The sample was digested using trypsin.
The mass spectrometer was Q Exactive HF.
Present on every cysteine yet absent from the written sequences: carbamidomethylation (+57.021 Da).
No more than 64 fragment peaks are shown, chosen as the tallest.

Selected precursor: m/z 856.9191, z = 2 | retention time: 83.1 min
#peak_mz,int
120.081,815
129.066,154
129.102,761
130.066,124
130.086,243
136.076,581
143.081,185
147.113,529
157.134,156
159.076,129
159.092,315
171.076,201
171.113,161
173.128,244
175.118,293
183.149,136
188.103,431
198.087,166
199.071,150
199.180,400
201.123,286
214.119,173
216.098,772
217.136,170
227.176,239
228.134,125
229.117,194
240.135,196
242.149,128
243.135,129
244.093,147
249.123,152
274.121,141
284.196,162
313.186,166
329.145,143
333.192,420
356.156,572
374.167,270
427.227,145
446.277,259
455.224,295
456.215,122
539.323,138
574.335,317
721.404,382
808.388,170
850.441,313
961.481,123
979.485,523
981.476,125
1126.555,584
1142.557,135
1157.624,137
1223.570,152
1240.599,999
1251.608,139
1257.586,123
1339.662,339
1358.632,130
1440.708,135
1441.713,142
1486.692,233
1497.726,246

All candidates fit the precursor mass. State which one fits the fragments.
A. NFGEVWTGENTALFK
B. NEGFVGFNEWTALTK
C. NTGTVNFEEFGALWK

Answer C: NTGTVNFEEFGALWK. Matched b and y fragment ions: 1 for A, 2 for B and 14 for C.

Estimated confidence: very high, 99%
Matched peaks:
147.113,y1 +K
333.192,y2 +W
446.277,y3 +L
574.335,y5 +GA
721.404,y6 +F
850.441,y7 +E
979.485,y8 +E
1126.555,y9 +F
1240.599,y10 +N
1339.662,y11 +V
1440.708,y12 +T
1497.726,y13 +G
216.098,b2 +NT
374.167,b4 +GT
129.102,y1-H2O
130.086,y1-NH3
961.481,y8-H2O
1223.570,y10-NH3
198.087,b2-H2O
199.071,b2-NH3
356.156,b4-H2O
455.224,b5-H2O
456.215,b5-NH3
188.103,a2
129.066,internal-GA
159.076,internal-TG
173.128,internal-TV-CO
201.123,internal-TV
214.119,internal-VN
242.149,internal-GAL
120.081,F immonium
159.092,W immonium
1441.713,y12 isotope